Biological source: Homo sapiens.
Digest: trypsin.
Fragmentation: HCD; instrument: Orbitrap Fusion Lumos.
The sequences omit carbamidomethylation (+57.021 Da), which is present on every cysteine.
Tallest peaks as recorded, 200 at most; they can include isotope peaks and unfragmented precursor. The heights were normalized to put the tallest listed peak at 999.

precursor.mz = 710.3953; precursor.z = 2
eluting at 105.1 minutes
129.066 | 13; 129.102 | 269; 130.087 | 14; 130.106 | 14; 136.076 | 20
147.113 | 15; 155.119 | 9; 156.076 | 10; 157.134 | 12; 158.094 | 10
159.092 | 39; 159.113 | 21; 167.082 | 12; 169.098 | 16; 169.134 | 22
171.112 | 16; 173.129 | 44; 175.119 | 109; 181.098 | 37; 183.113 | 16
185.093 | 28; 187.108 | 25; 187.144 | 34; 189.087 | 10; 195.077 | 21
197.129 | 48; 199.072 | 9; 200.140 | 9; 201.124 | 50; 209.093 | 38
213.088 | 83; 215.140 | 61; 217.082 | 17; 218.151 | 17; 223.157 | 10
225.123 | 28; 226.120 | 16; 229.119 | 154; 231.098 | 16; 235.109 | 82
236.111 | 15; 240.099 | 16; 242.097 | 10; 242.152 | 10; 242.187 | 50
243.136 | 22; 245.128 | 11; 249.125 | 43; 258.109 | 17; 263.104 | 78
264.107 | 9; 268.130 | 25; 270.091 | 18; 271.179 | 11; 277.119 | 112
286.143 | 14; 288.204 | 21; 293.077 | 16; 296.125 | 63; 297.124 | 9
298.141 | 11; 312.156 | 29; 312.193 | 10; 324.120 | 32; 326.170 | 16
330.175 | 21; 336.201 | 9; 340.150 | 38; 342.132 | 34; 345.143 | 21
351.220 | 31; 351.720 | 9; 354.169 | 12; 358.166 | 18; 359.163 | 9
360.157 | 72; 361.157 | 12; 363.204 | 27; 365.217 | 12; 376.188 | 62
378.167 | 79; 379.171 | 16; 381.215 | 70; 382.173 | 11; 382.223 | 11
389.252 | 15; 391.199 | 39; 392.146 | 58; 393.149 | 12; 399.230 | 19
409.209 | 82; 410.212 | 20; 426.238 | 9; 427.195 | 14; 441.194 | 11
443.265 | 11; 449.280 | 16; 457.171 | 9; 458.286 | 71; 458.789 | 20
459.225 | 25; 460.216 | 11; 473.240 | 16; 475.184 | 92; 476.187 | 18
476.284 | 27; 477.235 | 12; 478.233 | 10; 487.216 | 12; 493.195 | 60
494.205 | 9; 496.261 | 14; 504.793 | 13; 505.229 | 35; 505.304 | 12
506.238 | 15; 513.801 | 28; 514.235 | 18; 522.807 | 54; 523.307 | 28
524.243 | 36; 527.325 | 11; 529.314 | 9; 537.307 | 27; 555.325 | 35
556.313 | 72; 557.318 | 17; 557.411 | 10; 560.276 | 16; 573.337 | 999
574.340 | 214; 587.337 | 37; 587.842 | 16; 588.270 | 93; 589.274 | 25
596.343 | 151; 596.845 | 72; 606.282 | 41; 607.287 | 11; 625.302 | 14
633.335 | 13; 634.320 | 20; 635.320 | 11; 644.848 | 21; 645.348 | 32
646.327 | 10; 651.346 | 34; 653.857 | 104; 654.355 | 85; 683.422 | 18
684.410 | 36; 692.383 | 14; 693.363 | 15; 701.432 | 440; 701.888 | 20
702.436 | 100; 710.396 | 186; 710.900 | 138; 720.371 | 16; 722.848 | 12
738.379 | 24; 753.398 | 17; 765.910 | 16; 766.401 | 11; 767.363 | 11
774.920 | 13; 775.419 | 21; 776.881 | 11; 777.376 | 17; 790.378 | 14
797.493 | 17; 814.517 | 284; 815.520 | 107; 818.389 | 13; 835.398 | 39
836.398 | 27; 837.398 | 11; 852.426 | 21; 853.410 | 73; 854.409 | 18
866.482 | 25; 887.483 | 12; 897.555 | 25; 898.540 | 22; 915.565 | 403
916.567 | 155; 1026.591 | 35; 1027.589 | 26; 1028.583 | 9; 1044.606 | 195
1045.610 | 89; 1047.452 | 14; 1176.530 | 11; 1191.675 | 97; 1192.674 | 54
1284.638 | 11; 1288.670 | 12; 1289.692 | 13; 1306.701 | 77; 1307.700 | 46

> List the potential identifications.
IDFETLKPSTLR - 99%

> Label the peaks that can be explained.
y1+ 175.119
y2+ 288.204
y3+ 389.252
y4+ 476.284
y5+ 573.337
y6+ 701.432
y6++ 351.220
y7+ 814.517
y8+ 915.565
y8++ 458.286
y9+ 1044.606
y9++ 522.807
y10+ 1191.675
y10++ 596.343
y11+ 1306.701
y11++ 653.857
b2+ 229.119
b3+ 376.188
b4+ 505.229
b5+ 606.282
y1-NH3+ 158.094
y2-NH3+ 271.179
y5-H2O+ 555.325
y5-NH3+ 556.313
y6-H2O+ 683.422
y6-NH3+ 684.410
y7-NH3+ 797.493
y8-H2O+ 897.555
y8-NH3+ 898.540
y8-H2O++ 449.280
y9-H2O+ 1026.591
y9-H2O++ 513.801
y10-H2O++ 587.337
y11-H2O++ 644.848
y11-NH3++ 645.348
b4-H2O+ 487.216
b5-H2O+ 588.270
a2+ 201.124
a4+ 477.235
precursor-NH3++ 701.888
precursor++ 710.396
int(PS-H2O) 167.082
int(PS) 185.093
int(TL-CO) 187.144
int(ST) 189.087
int(TL-H2O) 197.129
int(ET-H2O) 213.088
int(TL) 215.140
int(ET) 231.098
int(DF-CO) 235.109
int(LK) 242.187
int(FE-CO) 249.125
int(DF) 263.104
int(PST-H2O) 268.130
int(FE) 277.119
int(PST) 286.143
int(FET-H2O) 360.157
int(FET) 378.167
int(DFE) 392.146
int(DFET) 493.195
int(DF-CO) iso1 236.111
int(DF) iso1 264.107
y6++ iso1 351.720
int(FET-H2O) iso1 361.157
int(FET) iso1 379.171
int(DFE) iso1 393.149
y8++ iso1 458.789
b4+ iso1 506.238
y9++ iso1 523.307
y5-NH3+ iso1 557.318
y5+ iso1 574.340
y10-H2O++ iso1 587.842
b5-H2O+ iso1 589.274
y10++ iso1 596.845
b5+ iso1 607.287
y11++ iso1 654.355
y6+ iso1 702.436
precursor++ iso1 710.900
y7+ iso1 815.520
y8+ iso1 916.567
y9-H2O+ iso1 1027.589
y9+ iso1 1045.610
y10+ iso1 1192.674
y11+ iso1 1307.700

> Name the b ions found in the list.
b2, b3, b4 and b5.

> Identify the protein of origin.
Bromodomain-containing protein 4 (BRD4, O60885), residues 654 to 665 (not unique: other genes encoding it, 1).

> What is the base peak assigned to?
m/z 573.337 corresponds to y5+, i.e. the last 5 residues (PSTLR), charge 1+.

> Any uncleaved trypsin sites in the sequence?
No site was missed.